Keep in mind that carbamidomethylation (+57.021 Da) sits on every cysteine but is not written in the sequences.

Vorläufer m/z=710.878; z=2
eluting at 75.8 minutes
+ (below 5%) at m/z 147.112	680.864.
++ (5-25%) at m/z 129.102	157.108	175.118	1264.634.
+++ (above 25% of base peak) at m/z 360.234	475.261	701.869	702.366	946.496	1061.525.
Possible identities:
1. RVEIVFSDDKGR, probability 0.90
Modifications: none
Chemical formula: C61H101N19O20
Share of listed intensity explained: 94%
Backbone bonds with an ion: 3 of 11
Source protein: OmpA family protein (PP_4198, Q88FA0)
Order not shown by the fragments: R1-D8, K10-G11
Matched peaks: [(157.108, "y1-H2O"), (175.118, "y1"), (360.234, "y3"), (475.261, "y4"), (701.869, "p-H2O 2+"), (702.366, "p-NH3 2+"), (946.496, "b8"), (1061.525, "b9")]

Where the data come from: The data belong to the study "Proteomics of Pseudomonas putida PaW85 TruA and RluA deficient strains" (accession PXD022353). The sample was obtained from Pseudomonas putida KT2440. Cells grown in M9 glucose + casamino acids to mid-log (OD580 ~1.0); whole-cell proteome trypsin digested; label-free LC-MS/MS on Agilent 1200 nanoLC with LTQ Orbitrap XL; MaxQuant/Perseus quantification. Sample details: strain: PaW85 (KT2440 isogenic); material: whole cells; genotype: rluA deletion; medium: M9 glucose + casamino acids; time: mid-log phase. Proteins were subjected to digestion with trypsin. Instrument for these spectra: LTQ Orbitrap XL.